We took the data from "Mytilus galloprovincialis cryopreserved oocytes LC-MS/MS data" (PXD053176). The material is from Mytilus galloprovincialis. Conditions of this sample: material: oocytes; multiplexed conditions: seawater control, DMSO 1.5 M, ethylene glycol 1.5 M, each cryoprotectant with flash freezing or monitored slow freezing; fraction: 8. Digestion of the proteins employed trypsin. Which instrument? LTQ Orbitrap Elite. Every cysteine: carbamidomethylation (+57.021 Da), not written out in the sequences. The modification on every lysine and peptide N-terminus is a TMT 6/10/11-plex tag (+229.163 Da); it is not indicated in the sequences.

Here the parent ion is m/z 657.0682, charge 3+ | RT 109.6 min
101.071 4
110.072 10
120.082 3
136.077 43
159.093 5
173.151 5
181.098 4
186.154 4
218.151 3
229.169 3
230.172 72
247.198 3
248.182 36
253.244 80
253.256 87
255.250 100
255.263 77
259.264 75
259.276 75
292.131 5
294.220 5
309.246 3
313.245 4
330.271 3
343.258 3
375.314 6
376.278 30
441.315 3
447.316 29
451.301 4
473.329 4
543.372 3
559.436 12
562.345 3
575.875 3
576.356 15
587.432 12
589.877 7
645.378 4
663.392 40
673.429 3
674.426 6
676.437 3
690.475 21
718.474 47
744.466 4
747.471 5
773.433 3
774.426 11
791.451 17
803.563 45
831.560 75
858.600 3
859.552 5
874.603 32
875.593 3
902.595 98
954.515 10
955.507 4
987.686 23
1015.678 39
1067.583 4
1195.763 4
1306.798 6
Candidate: KMLALYQSEAK
Probability: 99%
PTMs: only the fixed ones; Calculated mass: 1968.1687 Da; Precursor mass error: +7.2 ppm; Explained intensity: 52%; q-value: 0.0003; Source protein: Succinate dehydrogenase [ubiquinone] iron-sulfur subunit, mitochondrial (MGAL_10B013957, A0A8B6BH70); Measured neutral mass: 1968.183 Da
Assignments:
376.278	y1
447.316	y2
576.356	y3
663.392	y4
791.451	y5
954.515	y6
587.432	b1
294.220	b1++
718.474	b2
831.560	b3
902.595	b4
1015.678	b5
589.877	b6++
1306.798	b7
645.378	y4-H2O
773.433	y5-H2O
774.426	y5-NH3
559.436	a1
690.475	a2
803.563	a3
874.603	a4
987.686	a5
292.131	internal YQ
101.071	immonium Q
136.077	immonium Y
230.172	intact tag